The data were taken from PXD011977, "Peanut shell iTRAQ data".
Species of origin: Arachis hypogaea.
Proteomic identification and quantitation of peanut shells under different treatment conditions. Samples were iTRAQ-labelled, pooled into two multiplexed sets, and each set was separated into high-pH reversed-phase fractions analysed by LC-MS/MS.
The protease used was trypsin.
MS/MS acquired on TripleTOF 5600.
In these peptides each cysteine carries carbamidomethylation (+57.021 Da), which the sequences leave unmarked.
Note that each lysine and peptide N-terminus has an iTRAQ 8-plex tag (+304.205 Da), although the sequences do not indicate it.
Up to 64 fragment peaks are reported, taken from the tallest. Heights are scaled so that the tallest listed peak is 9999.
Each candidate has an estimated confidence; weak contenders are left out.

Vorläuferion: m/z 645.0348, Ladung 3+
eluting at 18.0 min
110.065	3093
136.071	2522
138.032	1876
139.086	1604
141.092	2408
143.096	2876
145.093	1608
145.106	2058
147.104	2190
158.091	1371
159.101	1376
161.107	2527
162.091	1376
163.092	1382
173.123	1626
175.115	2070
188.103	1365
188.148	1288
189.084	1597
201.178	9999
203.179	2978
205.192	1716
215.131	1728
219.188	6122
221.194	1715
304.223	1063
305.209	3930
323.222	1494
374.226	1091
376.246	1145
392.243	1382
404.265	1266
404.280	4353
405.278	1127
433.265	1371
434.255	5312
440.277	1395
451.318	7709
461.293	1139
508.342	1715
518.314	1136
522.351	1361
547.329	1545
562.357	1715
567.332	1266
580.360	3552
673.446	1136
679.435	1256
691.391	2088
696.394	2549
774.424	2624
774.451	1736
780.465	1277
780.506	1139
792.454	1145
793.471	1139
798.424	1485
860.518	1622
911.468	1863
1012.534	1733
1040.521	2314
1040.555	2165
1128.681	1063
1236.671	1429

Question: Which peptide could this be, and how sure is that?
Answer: VYETNEITVEK (almost certain)

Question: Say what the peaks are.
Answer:
b1 404.280
y1 451.318
y2-18 562.357
y2 580.360
y3 679.435
b3 696.394
y4 780.465
b5 911.468
b6 1040.521

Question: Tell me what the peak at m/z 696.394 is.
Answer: The m/z 696.394 peak is b3, meaning the first 3 residues (VYE), charge 1+.

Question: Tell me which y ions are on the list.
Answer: y1, y2, y3 and y4.